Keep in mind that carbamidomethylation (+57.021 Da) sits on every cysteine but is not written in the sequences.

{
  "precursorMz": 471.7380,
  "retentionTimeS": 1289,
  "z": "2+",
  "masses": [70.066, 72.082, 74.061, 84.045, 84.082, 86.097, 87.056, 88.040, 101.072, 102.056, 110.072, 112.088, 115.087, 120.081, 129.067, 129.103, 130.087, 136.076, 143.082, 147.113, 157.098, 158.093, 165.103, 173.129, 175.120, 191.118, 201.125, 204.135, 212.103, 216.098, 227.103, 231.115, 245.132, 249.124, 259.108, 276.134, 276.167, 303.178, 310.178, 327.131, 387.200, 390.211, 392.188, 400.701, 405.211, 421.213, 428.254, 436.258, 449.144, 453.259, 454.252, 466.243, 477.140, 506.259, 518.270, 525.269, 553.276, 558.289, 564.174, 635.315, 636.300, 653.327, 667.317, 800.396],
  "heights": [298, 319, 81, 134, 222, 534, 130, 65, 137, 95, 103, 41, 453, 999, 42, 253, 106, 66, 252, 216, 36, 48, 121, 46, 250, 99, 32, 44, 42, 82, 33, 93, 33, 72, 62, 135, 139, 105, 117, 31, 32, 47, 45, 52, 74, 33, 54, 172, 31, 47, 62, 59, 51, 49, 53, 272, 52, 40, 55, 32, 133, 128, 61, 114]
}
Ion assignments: y1 at 147.113, y2 at 310.178, y4 at 525.269, y5 at 653.327, y6 at 800.396, y6++ at 400.701, b2 at 143.082, y1-H2O at 129.103, y1-NH3 at 130.087, y3-NH3 at 421.213, y5-H2O at 635.315, y5-NH3 at 636.300, y6-NH3++ at 392.188, a2 at 115.087, imm. Q-NH3 at 84.045, imm. K-NH3 at 84.082, imm. Q at 101.072, imm. F at 120.081, imm. Y at 136.076
Candidate: AAFQSQYK
Estimated confidence: firm, 99%
Modifications: none
Theoretical neutral mass: 941.4607 Da
Matched intensity: 48%
Bond coverage: 5 of 7
Protein: ATP-dependent RNA helicase DDX42 (DDX42, Q86XP3)
Organism: Homo sapiens
Residues the ladder does not order: S5-Q6

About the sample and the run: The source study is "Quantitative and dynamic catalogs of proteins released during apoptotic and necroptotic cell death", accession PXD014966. Source species: Homo sapiens. Conditions of this sample: time: 1 h; method: label-free. Digested with trypsin. Frag. method: HCD.